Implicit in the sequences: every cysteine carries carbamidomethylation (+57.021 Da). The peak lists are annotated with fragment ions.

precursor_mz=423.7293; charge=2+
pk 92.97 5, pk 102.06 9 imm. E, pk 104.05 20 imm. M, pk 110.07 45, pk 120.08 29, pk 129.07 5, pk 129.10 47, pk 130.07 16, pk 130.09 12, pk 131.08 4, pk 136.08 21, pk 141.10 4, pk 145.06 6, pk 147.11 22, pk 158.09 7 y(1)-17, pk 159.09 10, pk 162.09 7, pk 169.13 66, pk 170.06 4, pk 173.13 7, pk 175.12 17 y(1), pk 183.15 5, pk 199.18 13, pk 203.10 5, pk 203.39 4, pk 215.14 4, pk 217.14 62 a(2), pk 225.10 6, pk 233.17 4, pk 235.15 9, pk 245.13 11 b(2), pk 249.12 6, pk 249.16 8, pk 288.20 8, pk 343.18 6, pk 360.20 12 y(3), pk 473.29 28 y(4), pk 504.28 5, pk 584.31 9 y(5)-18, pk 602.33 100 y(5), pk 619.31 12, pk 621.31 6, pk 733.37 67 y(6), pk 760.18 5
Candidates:
- IMEINAR | 0.99
Calculated monoisotopic mass: 845.4429 Da | Precursor mass error: +1.3 ppm | Intensity explained: 45% | Bond coverage: 5 of 6 | Measured neutral mass: 845.444 Da

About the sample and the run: Biotin labelling (50 µM); streptavidin bead enrichment; SP3 tryptic digestion; nanoLC on HSS-T3 C18 with a 40-min gradient; Orbitrap Exploris 480 positive-mode DDA Top10; label-free quantification in MaxQuant; three technical replicates. The sample: organism: Plasmodium falciparum; strain: NF54; extract: streptavidin pull-down of biotinylated proteins; method: nanoLC-MS/MS Orbitrap Exploris 480 DDA positive mode. The peptides come from proteins digested with trypsin. Fragmentation = HCD.